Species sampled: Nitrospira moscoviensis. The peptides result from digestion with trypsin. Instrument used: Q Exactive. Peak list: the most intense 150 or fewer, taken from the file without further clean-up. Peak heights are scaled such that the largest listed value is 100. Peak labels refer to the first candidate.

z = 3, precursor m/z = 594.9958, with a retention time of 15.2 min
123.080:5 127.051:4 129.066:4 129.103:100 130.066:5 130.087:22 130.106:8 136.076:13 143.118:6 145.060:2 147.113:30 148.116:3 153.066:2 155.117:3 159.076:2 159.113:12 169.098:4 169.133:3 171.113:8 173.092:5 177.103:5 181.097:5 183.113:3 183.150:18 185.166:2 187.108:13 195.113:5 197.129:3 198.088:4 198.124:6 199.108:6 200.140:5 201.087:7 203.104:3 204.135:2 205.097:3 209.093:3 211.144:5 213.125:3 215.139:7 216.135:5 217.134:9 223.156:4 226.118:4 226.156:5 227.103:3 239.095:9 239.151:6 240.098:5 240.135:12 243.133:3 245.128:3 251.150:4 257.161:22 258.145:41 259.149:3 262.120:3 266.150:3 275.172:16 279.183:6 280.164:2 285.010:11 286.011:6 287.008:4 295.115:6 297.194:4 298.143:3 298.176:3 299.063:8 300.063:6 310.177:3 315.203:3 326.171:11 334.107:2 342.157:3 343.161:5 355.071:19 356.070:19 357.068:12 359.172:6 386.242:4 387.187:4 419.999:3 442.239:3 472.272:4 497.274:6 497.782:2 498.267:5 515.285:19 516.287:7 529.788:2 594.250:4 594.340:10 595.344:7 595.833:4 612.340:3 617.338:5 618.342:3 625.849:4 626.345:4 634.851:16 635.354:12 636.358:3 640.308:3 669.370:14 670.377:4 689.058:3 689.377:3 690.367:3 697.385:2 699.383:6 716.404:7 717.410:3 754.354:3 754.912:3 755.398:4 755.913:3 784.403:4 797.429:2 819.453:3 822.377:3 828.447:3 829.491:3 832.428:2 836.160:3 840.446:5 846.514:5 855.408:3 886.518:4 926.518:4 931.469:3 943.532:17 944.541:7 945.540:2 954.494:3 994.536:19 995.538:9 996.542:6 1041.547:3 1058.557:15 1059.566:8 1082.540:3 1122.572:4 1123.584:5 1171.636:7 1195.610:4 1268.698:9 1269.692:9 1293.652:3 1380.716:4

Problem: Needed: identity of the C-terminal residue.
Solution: K = lysine.

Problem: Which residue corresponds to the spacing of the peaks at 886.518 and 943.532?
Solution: The peaks are 57.014 apart, matching glycine (G) with residue mass 57.021.

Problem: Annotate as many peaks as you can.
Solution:
m/z 129.103: y(1)-H2O
m/z 130.087: y(1)-NH3
m/z 130.106: y(1)-H2O isotope
m/z 147.113: y(1)
m/z 148.116: y(1) isotope
m/z 198.124: b(2)-H2O
m/z 199.108: b(2)-NH3
m/z 216.135: b(2)
m/z 257.161: y(2)-H2O
m/z 258.145: b(5)^2+
m/z 275.172: y(2)
m/z 297.194: b(3)-H2O
m/z 298.176: b(3)-NH3
m/z 315.203: b(3)
m/z 326.171: internal PLD
m/z 343.161: internal LDGG
m/z 386.242: b(4)
m/z 387.187: internal SVAE
m/z 442.239: internal VRAD
m/z 472.272: y(9)^2+
m/z 497.274: b(5)-H2O
m/z 515.285: b(5)
m/z 516.287: b(5) isotope
m/z 529.788: y(10)^2+
m/z 612.340: b(6)
m/z 617.338: y(5)
m/z 618.342: y(5) isotope
m/z 625.849: y(12)-H2O^2+
m/z 626.345: y(12)-H2O^2+ isotope
m/z 634.851: y(12)^2+
m/z 635.354: y(12)^2+ isotope
m/z 690.367: y(13)-H2O^2+
m/z 697.385: b(14)^2+
m/z 699.383: y(13)^2+
m/z 716.404: y(6)
m/z 717.410: y(6) isotope
m/z 754.912: b(15)^2+
m/z 829.491: y(7)
m/z 840.446: b(8)
m/z 886.518: y(8)
m/z 926.518: y(9)-NH3
m/z 943.532: y(9)
m/z 944.541: y(9) isotope
m/z 945.540: y(9) 2nd isotope
m/z 954.494: b(10)
m/z 1041.547: y(10)-NH3
m/z 1058.557: y(10)
m/z 1059.566: y(10) isotope
m/z 1171.636: y(11)
m/z 1268.698: y(12)
m/z 1269.692: y(12) isotope
m/z 1380.716: y(13)-NH3

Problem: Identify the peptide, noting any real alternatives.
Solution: KSVAEPLDGGLVRADQK
Confidence in the match: near certain

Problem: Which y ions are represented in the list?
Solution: y1, y2, y5, y6, y7, y8, y9, y10, y11, y12 and y13.

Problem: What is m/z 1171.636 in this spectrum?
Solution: Peak at m/z 1171.636, assigned y(11): the last 11 residues (LDGGLVRADQK), charge 1+.